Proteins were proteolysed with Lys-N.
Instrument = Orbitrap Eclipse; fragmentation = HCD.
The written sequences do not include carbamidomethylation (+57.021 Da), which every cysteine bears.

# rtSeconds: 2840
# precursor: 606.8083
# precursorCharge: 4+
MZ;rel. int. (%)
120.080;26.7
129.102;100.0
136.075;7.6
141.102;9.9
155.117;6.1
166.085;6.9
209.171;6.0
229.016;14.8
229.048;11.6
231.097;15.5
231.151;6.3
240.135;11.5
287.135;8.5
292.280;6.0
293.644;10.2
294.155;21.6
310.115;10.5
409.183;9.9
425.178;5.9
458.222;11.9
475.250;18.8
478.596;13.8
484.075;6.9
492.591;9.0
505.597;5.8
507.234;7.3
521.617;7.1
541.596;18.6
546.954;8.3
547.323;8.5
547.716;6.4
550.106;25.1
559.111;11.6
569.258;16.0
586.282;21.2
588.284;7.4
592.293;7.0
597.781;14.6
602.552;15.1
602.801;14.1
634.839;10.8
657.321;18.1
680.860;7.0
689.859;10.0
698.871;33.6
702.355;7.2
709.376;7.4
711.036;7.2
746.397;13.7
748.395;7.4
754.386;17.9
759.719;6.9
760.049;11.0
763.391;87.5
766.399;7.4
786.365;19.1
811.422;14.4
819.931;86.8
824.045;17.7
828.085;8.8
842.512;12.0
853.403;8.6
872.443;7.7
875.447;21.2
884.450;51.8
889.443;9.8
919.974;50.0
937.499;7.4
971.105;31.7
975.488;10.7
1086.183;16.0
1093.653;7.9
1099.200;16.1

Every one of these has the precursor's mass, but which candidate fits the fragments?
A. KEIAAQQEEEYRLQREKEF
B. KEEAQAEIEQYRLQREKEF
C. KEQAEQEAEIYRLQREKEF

KEEAQAEIEQYRLQREKEF (B). b and y ions matched in the spectrum: 3 for A, 14 for B and 6 for C.

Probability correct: 99%
Interpreted peaks: F immonium 120.080 | Y immonium 136.075 | y1 166.085 | b2-H2O 240.135 | b5 2+ 293.644 | b4 458.222 | y7 2+ 475.250 | y12 3+ 546.954 | b5-NH3 569.258 | b5 586.282 | precursor-NH3 4+ 602.552 | precursor-NH3 4+ M+1 602.801 | y9 2+ 634.839 | b6 657.321 | y10-H2O 2+ 689.859 | y10 2+ 698.871 | y11-H2O 2+ 754.386 | y11 2+ 763.391 | b7 786.365 | y12-NH3 2+ 811.422 | y12 2+ 819.931 | y13-H2O 2+ 875.447 | y13 2+ 884.450 | y14 2+ 919.974 | y15-NH3 2+ 975.488